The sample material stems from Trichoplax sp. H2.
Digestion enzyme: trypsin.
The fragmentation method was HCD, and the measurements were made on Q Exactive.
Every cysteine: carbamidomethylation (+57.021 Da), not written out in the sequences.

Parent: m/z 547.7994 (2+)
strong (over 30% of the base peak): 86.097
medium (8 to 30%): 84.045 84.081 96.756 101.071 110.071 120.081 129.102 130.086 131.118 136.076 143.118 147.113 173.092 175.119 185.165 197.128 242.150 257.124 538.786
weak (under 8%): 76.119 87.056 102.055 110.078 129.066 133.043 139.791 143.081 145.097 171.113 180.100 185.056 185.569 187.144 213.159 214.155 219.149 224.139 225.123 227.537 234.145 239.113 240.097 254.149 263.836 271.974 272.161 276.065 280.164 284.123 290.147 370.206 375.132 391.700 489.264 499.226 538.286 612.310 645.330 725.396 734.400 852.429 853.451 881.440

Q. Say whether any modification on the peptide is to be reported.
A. No, there is none to report.

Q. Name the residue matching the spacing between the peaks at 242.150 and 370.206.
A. Peak-to-peak difference 128.056; matches glutamine (Q), residue mass 128.059.

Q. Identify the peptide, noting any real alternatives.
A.
1. LQQLINQHT - very strong

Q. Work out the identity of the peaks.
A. 86.097 -> imm. L/I, 242.150 -> b2, 110.071 -> imm. H, 84.045 -> imm. Q-NH3, 101.071 -> imm. Q, 257.124 -> y2, 499.226 -> y4, 370.206 -> b3, 102.055 -> y1-H2O, 225.123 -> b2-NH3, 239.113 -> y2-H2O, 725.396 -> y6, 214.155 -> a2, 224.139 -> b2-H2O, 853.451 -> y7, 612.310 -> y5, 87.056 -> imm. N

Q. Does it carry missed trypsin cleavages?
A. Zero.

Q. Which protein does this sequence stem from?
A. Thioredoxin (TRIADDRAFT_25254, B3RXW3, Trichoplax adhaerens), residues 104 to 112.